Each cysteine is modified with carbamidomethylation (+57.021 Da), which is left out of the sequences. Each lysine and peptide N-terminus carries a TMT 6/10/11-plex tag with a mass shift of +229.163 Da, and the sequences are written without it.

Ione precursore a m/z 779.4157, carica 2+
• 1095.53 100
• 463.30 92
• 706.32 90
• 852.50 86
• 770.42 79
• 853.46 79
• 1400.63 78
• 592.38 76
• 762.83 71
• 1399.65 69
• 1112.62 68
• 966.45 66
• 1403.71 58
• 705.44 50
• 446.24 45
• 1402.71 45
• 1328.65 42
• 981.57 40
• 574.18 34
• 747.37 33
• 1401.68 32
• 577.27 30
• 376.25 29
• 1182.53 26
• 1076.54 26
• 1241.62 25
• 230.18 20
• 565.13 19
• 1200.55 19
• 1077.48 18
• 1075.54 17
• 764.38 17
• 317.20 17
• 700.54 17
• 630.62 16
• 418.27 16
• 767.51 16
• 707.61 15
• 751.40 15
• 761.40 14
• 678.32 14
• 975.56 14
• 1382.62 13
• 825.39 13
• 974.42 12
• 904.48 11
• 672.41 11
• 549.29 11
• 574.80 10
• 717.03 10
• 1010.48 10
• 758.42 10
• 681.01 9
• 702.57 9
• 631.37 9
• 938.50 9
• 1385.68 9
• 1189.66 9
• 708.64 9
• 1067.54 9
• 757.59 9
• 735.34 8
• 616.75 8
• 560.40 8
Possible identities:
#1 SEMEFIESK, very strong, 99%
Mods: only the fixed ones
Chemical formula: C63[13C]8H114N12[15N]2O22S
Precursor error: +0.4 ppm
Bond coverage: 8 of 8
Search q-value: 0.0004
Fragment ions:
* 317.20 = b1
* 376.25 = y1
* 418.27 = a2
* 446.24 = b2
* 463.30 = y2
* 549.29 = a3
* 577.27 = b3
* 592.38 = y3
* 678.32 = a4
* 705.44 = y4
* 706.32 = b4
* 770.42 = prec-H2O^2+
* 825.39 = a5
* 852.50 = y5
* 938.50 = a6
* 966.45 = b6
* 981.57 = y6
* 1067.54 = a7
* 1095.53 = b7
* 1112.62 = y7
* 1182.53 = b8
* 1241.62 = y8

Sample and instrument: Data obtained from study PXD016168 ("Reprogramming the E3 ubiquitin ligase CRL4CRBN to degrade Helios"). Sample: Homo sapiens. Conditions of this sample: run type: fraction series; strain: Jurkat; material: cells; health: T-cell acute lymphoblastic leukemia cell line; time: 4 hours; tmt channels: vehicle (DMSO) x3, ALV1 1 µM, ALV2 1 µM; fraction: 3. Enzymatic digestion was performed using trypsin. Mass spectrometer Orbitrap Fusion Lumos, fragmentation CID. MS2 resolution: low (0.5 m/z tolerance).